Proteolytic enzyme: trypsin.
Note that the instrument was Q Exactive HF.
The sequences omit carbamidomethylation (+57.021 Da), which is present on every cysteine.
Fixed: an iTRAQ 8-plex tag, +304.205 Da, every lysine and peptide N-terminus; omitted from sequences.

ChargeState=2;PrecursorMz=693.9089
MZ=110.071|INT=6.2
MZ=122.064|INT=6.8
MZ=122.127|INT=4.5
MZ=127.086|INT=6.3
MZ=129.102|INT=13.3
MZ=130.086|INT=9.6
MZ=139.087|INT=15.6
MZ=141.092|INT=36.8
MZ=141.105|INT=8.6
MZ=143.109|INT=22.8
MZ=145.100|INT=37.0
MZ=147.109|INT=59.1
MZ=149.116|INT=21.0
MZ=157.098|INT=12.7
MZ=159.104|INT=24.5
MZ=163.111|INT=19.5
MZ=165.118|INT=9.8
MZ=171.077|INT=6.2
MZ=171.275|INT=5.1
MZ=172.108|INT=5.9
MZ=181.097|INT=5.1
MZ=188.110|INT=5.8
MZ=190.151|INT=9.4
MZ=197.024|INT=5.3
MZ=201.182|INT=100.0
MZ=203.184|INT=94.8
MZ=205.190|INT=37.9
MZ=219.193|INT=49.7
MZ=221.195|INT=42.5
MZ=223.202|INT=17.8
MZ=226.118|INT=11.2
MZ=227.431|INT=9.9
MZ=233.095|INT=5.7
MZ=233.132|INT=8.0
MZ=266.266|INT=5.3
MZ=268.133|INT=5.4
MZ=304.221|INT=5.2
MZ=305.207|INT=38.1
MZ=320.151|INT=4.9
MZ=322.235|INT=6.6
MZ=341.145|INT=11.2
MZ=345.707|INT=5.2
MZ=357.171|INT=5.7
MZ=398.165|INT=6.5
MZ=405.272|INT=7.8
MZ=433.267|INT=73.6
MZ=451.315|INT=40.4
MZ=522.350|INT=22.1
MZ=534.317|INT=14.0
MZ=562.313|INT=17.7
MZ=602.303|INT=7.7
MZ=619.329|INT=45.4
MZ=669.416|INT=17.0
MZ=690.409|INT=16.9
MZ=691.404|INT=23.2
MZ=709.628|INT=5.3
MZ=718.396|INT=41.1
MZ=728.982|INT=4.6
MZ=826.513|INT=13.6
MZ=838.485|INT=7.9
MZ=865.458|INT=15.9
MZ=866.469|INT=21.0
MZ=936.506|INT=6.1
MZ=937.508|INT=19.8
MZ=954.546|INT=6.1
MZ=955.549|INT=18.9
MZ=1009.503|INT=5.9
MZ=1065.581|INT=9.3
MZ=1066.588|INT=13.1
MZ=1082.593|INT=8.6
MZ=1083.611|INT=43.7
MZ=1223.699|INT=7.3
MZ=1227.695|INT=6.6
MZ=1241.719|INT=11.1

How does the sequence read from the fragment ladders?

Since the precursor at m/z 693.9089 has charge 2+, its neutral mass is 1385.803 Da.

With water plus a proton (19.018) as the starting point, the y ladder from the C-terminus reads:
y1 451.315: +432.297 = K(+304.21)
y2 522.350: +71.035 = A
y3 669.416: +147.066 = F
y ion 954.546: +285.130 = tentatively E + R, or V + W, order unknown
How far from the last y ion to MH+? 432.26 = Q with the terminal +304.21

Reading from the N-terminal end, the b series starts at a proton (1.007):
b1 433.267: +432.260 = Q with the terminal +304.21
b2 562.313: +129.046 = E
b3 619.329: +57.016 = G
b4 718.396: +99.067 = V
b5 865.458: +147.062 = F
b6 936.506: +71.048 = A
End of the b ladder to MH+ - H2O: 432.29 = K(+304.21)

The matching sequence is QEGVFAK, which has a calculated mass of 1385.813 Da.

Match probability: 98%
Ions assigned:
y1+	451.315
y2+	522.350
y3+	669.416
y6+	954.546
b1+	433.267
b2+	562.313
b3+	619.329
b4+	718.396
b5+	865.458
b6+	936.506
b3-NH3+	602.303
a1+	405.272
a2+	534.317
cleaved tag	305.207